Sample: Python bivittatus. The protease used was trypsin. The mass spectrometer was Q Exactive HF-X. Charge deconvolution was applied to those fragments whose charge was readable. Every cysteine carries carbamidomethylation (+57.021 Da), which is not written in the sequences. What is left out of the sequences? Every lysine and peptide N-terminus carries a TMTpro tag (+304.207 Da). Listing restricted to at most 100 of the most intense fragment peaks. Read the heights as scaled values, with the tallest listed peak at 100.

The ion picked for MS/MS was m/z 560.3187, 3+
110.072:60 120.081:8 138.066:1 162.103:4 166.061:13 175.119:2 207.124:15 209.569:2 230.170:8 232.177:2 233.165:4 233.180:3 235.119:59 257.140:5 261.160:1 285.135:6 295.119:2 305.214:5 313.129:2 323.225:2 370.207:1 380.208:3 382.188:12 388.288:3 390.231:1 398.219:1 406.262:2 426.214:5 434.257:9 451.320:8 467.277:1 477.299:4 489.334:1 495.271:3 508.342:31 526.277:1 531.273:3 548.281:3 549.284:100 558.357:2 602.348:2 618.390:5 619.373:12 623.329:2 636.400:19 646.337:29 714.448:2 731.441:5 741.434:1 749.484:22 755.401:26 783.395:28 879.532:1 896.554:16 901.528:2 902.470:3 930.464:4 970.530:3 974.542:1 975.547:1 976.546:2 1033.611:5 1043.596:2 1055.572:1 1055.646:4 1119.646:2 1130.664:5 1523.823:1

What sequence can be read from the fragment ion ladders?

The precursor ion (m/z 560.3187, charge 3+) has a neutral mass of 1677.934 Da.

The y series is read from the C-terminus and starts from water plus a proton (19.018):
y1 451.320: +432.302 = K(+304.21)
y2 508.342: +57.022 = G
y3 636.400: +128.058 = Q
y4 749.484: +113.084 = L/I
y5 896.554: +147.070 = F
y6 1033.611: +137.057 = H
y7 1130.664: +97.053 = P
Delta mass, final y ion to intact peptide (MH+): 548.28 = a gap consistent with D + E, or M(+15.99) + P, after taking off the terminal +304.21

Here is the b series, read from the N-terminus and starting from a proton (1.007):
b1 434.257: +433.250 = E with the terminal +304.21
b2 549.284: +115.027 = D
b3 646.337: +97.053 = P
b4 783.395: +137.058 = H
b5 930.464: +147.069 = F

Record: peptide EDPHFLQGK, matched; mass 1677.934 Da, calculated. The masses do not tell L from I, so that choice is not read from the ladders.

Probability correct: 99%
Explained peaks: 110.072 (Imm-H), 120.081 (Imm-F), 207.124 (int PH-CO), 233.165 (int FL-CO), 235.119 (int PH), 257.140 (int HF-CO), 261.160 (int FL), 285.135 (int HF), 305.214 (whole tag), 382.188 (int PHF), 398.219 (int HFL), 406.262 (a1), 434.257 (b1), 451.320 (y1), 495.271 (int PHFL), 508.342 (y2), 526.277 (int HFLQ), 531.273 (b2-H2O), 549.284 (b2), 618.390 (y3-H2O), 619.373 (y3-NH3), 623.329 (int PHFLQ), 636.400 (y3), 646.337 (b3), 749.484 (y4), 755.401 (a4), 783.395 (b4), 879.532 (y5-NH3), 896.554 (y5), 902.470 (a5), 930.464 (b5), 1033.611 (y6), 1130.664 (y7)